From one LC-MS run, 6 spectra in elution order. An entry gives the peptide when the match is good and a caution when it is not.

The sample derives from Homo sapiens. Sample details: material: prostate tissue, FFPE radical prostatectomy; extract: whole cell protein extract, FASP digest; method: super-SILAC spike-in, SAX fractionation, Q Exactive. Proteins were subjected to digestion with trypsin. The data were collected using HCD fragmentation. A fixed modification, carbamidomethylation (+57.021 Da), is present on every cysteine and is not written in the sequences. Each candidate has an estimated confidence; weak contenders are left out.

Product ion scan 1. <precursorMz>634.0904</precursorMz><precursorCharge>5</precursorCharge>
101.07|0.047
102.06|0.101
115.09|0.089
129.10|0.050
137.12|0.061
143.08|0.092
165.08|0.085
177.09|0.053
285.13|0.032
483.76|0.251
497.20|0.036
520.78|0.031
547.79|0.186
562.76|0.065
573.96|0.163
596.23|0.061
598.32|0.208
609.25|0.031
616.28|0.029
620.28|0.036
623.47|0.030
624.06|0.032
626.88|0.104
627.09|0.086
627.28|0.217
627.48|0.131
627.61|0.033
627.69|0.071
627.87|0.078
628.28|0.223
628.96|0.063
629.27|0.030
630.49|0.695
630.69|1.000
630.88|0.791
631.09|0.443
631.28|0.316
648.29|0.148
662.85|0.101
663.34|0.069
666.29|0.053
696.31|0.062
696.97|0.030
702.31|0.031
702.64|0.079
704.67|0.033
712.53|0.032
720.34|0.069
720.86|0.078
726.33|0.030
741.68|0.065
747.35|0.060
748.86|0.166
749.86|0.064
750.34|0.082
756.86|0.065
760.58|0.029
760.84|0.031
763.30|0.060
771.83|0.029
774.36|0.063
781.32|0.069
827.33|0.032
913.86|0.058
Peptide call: Q(+0.98)PREDGNEEDKENQGDETQGQQPPQRR
Match confidence: 0.50
Alternative assignments: QPREDGN(+0.98)EEDKENQGDETQGQQPPQRR, probability 0.20; QPREDGNEEDKENQGDETQGQQPPQRR via the M+1 peak, probability 0.10; QPREDGNEEDKEN(+0.98)QGDETQGQQPPQRR, probability 0.05
Annotation (best match):
| m/z | ion |
|---|---|
| 630.69 | parent-17(5+) |
| 630.88 | parent-17(5+) iso1 |
| 630.49 | parent-18(5+) |
| 631.09 | parent-17(5+) iso2 |
| 631.28 | parent-17(5+) iso3 |
| 483.76 | y8(2+) |
| 627.28 | b5 |
| 598.32 | y10(2+) |
| 547.79 | y9(2+) |
| 748.86 | y13(2+) |
| 662.85 | y11(2+) |
| 102.06 | a1 |
| 781.32 | b7-17 |
| 720.34 | y12(2+) |
| 763.30 | b13-17(2+) |
| 747.35 | y19(3+) |
| 666.29 | b6-18 |
| 101.07 | imm. Q |
| 827.33 | b14-17(2+) |
| 609.25 | b5-18 |
| 771.83 | b13(2+) |

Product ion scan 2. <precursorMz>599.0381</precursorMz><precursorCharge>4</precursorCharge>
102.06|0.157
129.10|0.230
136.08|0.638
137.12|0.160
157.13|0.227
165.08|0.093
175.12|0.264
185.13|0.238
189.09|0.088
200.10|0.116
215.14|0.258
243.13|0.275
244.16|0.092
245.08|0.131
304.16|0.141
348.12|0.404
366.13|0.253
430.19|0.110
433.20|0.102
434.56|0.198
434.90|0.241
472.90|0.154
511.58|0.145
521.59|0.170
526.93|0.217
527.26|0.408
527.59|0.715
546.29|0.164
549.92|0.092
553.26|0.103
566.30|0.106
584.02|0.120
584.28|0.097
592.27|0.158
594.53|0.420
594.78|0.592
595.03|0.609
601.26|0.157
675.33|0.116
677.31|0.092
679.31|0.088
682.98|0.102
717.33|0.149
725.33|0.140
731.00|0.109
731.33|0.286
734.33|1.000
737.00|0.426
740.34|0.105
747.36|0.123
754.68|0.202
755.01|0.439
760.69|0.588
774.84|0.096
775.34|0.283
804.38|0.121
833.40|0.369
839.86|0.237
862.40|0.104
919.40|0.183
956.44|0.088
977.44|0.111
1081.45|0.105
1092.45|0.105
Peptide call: IAYQRN(+0.98)DDDEEEAARERRR
Match confidence: 0.50
Alternative assignments: IAYQ(+0.98)RNDDDEEEAARERRR, probability 0.40
Annotation (best match):
| m/z | ion |
|---|---|
| 136.08 | imm. Y |
| 595.03 | parent-17(4+) iso1 |
| 594.78 | parent-17(4+) |
| 760.69 | y18(3+) |
| 737.00 | y17(3+) |
| 594.53 | parent-18(4+) |
| 175.12 | y1 |
| 434.90 | y10(3+) iso1 |
| 185.13 | b2 |
| 157.13 | a2 |
| 434.56 | y10(3+) |
| 102.06 | imm. E |
| 472.90 | y11(3+) |
| 977.44 | b8 |
| 740.34 | b18(3+) |
| 1092.45 | b9 |
| 862.40 | b7 |
| 244.16 | y3(2+) |

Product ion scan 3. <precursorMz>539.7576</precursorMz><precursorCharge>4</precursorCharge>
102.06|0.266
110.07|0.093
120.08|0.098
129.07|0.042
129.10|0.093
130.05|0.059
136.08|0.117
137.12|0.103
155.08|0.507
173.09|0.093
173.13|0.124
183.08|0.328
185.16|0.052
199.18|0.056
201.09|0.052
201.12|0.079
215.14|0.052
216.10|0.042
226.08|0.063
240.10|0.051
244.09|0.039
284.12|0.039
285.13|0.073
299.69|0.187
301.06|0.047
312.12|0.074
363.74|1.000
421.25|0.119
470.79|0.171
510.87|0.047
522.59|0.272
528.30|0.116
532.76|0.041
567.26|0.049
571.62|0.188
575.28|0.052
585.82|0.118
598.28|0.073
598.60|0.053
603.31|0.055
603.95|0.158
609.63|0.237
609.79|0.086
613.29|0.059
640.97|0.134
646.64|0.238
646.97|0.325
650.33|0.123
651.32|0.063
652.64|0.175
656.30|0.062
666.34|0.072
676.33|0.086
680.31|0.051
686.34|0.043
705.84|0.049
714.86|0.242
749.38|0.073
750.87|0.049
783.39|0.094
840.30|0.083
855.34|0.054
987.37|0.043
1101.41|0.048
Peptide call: EAENFHEEDDVDVRPARK
Match confidence: 0.99
Formula: C90H138N28O34; Bond coverage: 12 of 17
Annotation:
| m/z | ion |
|---|---|
| 363.74 | y6(2+) |
| 183.08 | b2-18 |
| 522.59 | y13(3+) |
| 102.06 | a1 |
| 714.86 | y12(2+) |
| 609.63 | y15(3+) |
| 571.62 | y14(3+) |
| 652.64 | y16(3+) |
| 470.79 | y8(2+) |
| 650.33 | y11(2+) |
| 421.25 | y7(2+) |
| 585.82 | y10(2+) |
| 528.30 | y9(2+) |
| 120.08 | imm. F |
| 783.39 | y13(2+) |
| 129.10 | y1-18 |
| 173.09 | a2 |
| 110.07 | imm. H |
| 676.33 | y17(3+) |
| 312.12 | b3-18 |
| 285.13 | internal FH |
| 226.08 | internal EN-18 |
| 201.09 | b2 |
| 1101.41 | b9 |
| 216.10 | internal EN-28 |
| 244.09 | internal EN |

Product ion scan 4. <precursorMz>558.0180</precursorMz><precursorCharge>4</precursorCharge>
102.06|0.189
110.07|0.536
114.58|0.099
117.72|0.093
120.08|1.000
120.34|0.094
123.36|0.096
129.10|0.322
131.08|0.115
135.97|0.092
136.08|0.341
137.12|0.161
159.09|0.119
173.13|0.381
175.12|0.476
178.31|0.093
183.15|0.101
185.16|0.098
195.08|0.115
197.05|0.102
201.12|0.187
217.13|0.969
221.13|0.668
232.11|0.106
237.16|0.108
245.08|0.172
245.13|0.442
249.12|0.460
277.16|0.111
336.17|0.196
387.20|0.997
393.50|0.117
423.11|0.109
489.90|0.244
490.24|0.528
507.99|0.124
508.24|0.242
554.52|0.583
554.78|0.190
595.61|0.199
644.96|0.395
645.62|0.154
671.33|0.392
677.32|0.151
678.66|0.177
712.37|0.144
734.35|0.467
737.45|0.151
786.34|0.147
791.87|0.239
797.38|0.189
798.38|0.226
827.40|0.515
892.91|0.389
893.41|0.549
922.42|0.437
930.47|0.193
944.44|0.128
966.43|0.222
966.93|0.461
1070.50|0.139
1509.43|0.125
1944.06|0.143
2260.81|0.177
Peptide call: LSPFMADIRDAPQ(+0.98)DFHPDR
Match confidence: 0.99
Formula: C98H145N27O31S; Bond coverage: 10 of 18
Annotation:
| m/z | ion |
|---|---|
| 120.08 | imm. F |
| 387.20 | y3 |
| 893.41 | y15(2+) iso1 |
| 110.07 | imm. H |
| 827.40 | y14(2+) |
| 175.12 | y1 |
| 734.35 | y12(2+) |
| 966.93 | y16(2+) iso1 |
| 671.33 | y5 |
| 892.91 | y15(2+) |
| 173.13 | a2 |
| 489.90 | y12(3+) |
| 508.24 | y17(4+) iso1 |
| 791.87 | y13(2+) |
| 966.43 | y16(2+) |
| 595.61 | y15(3+) |
| 336.17 | y5(2+) |
| 201.12 | b2 |
| 786.34 | y6 |
| 507.99 | y17(4+) |

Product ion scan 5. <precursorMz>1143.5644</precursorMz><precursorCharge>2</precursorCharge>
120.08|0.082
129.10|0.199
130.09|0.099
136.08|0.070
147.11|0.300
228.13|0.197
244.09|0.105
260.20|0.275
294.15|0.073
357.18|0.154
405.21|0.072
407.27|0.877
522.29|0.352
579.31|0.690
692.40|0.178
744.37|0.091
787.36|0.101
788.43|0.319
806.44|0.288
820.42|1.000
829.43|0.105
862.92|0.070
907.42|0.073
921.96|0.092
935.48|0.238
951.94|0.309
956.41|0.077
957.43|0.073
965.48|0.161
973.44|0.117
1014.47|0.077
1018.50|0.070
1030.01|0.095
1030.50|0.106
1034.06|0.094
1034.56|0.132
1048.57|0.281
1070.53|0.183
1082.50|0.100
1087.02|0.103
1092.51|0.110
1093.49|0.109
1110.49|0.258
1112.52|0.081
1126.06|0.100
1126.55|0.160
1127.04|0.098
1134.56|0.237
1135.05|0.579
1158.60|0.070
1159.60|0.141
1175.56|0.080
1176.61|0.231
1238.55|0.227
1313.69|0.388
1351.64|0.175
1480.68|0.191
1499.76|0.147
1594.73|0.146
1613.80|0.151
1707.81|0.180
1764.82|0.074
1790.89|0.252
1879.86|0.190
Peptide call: INESTQNWHQLENIGN(+0.98)FIK
Match confidence: 0.99
Formula: C101H152N28O33; Bond coverage: 17 of 18
Annotation:
| m/z | ion |
|---|---|
| 407.27 | y3 |
| 579.31 | y5 |
| 1135.05 | parent-17(2+) |
| 1313.69 | y11 |
| 522.29 | y4 |
| 147.11 | y1 |
| 806.44 | y7 |
| 1048.57 | y9 |
| 260.20 | y2 |
| 1110.49 | b9 |
| 935.48 | y8 |
| 1134.56 | parent-18(2+) |
| 1176.61 | y10 |
| 1238.55 | b10 |
| 129.10 | y1-18 |
| 228.13 | b2 |
| 1480.68 | b12 |
| 1879.86 | b16 |
| 1707.81 | b14 |
| 692.40 | y6 |
| 1351.64 | b11 |
| 965.48 | y16(2+) |
| 357.18 | b3 |
| 1613.80 | y13 |
| 1499.76 | y12 |
| 1594.73 | b13 |
| 1159.60 | y10-17 |
| 973.44 | b8 |
| 244.09 | internal NE |
| 1087.02 | y18(2+) |
| 787.36 | b7 |
| 1082.50 | a9 |
| 130.09 | y1-17 |
| 1030.01 | y17(2+) |
| 921.96 | y15(2+) |
| 120.08 | imm. F |
| 956.41 | b8-17 |
| 1764.82 | b15 |
| 862.92 | y14-17(2+) |

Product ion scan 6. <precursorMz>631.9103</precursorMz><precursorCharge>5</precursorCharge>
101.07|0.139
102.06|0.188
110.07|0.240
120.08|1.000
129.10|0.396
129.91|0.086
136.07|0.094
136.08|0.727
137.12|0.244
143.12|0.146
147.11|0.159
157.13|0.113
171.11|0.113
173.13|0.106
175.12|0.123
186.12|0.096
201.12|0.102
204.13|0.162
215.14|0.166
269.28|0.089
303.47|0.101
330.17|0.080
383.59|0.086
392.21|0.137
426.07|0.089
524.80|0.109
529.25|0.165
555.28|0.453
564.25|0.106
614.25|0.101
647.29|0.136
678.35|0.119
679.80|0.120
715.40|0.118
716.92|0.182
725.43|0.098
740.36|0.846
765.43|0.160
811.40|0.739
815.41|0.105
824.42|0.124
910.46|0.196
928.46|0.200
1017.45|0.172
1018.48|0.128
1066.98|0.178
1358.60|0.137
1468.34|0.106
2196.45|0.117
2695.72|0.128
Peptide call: FGAFHSPALEDADFDGKPMVLVAGQYSTGK
Match confidence: 0.90
Formula: C143H211N35O44S; Bond coverage: 13 of 29
Annotation:
| m/z | ion |
|---|---|
| 120.08 | imm. F |
| 740.36 | y7 |
| 811.40 | y8 |
| 136.08 | imm. Y |
| 555.28 | y5 |
| 129.10 | y1-18 |
| 110.07 | imm. H |
| 928.46 | b9 |
| 910.46 | y9 |
| 102.06 | imm. E |
| 1066.98 | b20(2+) |
| 1017.45 | b19(2+) |
| 529.25 | b10(2+) |
| 204.13 | y2 |
| 147.11 | y1 |
| 143.12 | internal VA-28 |
| 101.07 | imm. Q |
| 1358.60 | b13 |
| 392.21 | y4 |
| 647.29 | b6 |
| 679.80 | b13(2+) |
| 171.11 | internal VA |
| 186.12 | y2-18 |